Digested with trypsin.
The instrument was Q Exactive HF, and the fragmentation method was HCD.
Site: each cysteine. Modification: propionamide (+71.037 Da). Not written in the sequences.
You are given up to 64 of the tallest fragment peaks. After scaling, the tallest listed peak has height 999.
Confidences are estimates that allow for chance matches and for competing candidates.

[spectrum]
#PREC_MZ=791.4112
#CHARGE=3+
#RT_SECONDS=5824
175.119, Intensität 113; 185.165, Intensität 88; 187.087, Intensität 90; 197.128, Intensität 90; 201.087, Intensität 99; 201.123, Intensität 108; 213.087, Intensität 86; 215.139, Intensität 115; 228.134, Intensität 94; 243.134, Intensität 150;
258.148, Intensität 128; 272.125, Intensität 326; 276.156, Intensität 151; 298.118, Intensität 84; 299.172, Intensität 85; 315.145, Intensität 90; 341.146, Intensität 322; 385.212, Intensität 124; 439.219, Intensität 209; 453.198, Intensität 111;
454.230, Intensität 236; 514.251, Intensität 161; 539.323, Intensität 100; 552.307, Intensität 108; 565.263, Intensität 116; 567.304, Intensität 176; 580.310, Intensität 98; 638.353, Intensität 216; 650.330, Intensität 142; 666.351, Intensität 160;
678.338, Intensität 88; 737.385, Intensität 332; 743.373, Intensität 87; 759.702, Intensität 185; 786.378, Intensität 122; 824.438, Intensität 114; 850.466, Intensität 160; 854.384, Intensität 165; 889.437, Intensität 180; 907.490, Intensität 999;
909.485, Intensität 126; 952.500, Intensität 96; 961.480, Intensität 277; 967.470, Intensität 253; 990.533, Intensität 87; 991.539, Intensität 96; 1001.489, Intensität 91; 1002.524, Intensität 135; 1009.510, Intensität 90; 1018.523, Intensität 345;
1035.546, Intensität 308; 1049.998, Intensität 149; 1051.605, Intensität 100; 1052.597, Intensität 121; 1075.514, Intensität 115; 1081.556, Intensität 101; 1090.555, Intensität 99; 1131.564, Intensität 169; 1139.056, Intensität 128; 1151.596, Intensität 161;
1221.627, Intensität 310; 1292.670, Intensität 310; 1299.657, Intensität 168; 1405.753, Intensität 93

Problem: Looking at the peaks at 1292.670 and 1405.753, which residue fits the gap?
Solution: The distance between the peaks is 113.083, which fits the residue mass of leucine or isoleucine (L/I), 113.084.

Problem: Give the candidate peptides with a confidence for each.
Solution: AAELEPDQLLAWQGLANLYEK, secure

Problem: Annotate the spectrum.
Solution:
201.087 internal-AE
213.087 internal-PD
215.139 internal-EL-CO
228.134 internal-NL
243.134 internal-EL
258.148 y2-H2O
272.125 b3
276.156 y2
299.172 internal-QGL
315.145 internal-WQ
341.146 internal-PDQ
385.212 b4
439.219 y3
454.230 internal-PDQL
514.251 b5
552.307 y4
638.353 internal-PDQLLA
666.351 y5
737.385 y6
850.466 y7
854.384 b8
907.490 y8
967.470 b9
1018.523 y9-NH3
1035.546 y9
1151.596 b11
1221.627 y10
1292.670 y11
1405.753 y12

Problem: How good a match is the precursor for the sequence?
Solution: Using the theoretical m/z of 791.4093, one obtains an error of +2.4 ppm.